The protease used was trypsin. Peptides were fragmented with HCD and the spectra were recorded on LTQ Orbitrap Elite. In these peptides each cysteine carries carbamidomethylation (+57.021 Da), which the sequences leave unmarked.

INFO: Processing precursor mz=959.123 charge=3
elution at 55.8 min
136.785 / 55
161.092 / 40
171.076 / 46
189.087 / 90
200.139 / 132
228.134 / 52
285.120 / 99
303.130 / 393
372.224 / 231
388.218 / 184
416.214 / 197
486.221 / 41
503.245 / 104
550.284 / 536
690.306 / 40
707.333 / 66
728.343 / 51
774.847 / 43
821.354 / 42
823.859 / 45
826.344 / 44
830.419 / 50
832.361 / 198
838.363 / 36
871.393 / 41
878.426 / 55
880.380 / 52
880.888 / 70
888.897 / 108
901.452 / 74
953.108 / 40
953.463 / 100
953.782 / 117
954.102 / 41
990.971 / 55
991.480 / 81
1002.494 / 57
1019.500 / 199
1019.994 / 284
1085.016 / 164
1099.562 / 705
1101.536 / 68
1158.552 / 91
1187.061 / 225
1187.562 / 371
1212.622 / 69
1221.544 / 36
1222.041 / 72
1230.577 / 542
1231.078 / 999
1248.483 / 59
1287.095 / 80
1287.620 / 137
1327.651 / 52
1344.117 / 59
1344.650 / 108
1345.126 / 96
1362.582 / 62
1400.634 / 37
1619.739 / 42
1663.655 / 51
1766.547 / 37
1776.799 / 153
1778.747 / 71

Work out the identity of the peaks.
372.224 y3
830.419 y7
1099.562 y10
550.284 y10^2
878.426 y15^2
1019.500 y18^2
1085.016 y19^2
1158.552 y20^2
1187.061 y21^2
1230.577 y22^2
189.087 b2
303.130 b3
416.214 b4
503.245 b5
707.333 b7
774.847 b14^2
832.361 b15^2
1776.799 b16
888.897 b16^2
171.076 b2-18
285.120 b3-18
486.221 b5-17
690.306 b7-17
821.354 b8-17
161.092 a2
388.218 a4
200.139 internal NI-28
228.134 internal NI
1019.994 y18^2+i
1187.562 y21^2+i
1231.078 y22^2+i

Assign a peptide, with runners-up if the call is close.
STNISGFMGPQHQYDIPTAEDTLPQK
Match confidence: confident, 99%
Not ruled out: n/a

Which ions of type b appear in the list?
b2, b3, b4, b5, b7, b14, b15 and b16.